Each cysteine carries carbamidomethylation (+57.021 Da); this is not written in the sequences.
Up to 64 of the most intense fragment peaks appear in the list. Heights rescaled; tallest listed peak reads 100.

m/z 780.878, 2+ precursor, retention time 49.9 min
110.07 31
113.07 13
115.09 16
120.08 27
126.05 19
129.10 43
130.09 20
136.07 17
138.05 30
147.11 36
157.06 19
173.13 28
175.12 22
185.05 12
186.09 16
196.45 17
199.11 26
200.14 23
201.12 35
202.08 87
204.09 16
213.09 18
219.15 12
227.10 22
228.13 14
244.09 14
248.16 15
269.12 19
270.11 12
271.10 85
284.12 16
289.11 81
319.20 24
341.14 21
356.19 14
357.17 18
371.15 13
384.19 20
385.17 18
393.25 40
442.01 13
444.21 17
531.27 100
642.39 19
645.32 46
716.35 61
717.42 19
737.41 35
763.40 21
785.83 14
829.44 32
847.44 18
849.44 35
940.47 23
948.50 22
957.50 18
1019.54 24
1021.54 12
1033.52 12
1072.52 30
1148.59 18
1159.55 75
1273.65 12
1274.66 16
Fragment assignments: y1+ +K at 147.11, y2+ +T at 248.16, y3+ +A at 319.20, y5+ +PD at 531.27, y6+ +N at 645.32, y7+ +A at 716.35, y8+ +L at 829.44, y9+ +Q at 957.50, y10+ +D at 1072.52, y11+ +S at 1159.55, b2+ +SN at 202.08, b3+ +S at 289.11, y1-H2O+ at 129.10, y1-NH3+ at 130.09, y9-NH3+ at 940.47, b2-NH3+ at 185.05, b3-H2O+ at 271.10, b4-H2O+ at 384.19, b4-NH3+ at 385.17, int. SL-CO at 173.13, int. AN at 186.09, int. SL at 201.12, int. PD at 213.09, int. DQ at 244.09, int. PDA at 284.12, int. DQL at 357.17, int. LSDQ at 444.21
Putative peptide: SNSLSDQLANPDATK
Certainty: very strong
Matched intensity: 57%
Protein: peptidylprolyl isomerase (FKBP15, A0A671YV90)
Protein's organism: Sparus aurata
Order taken from the database: S1-N2, P11-D12

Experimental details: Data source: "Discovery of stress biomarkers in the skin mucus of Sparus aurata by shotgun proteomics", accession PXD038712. Species sampled: Sparus aurata. The sample: material: skin mucus; treatment: hypoxia. Proteins were cut into peptides with trypsin. The mass spectrometer was Q Exactive.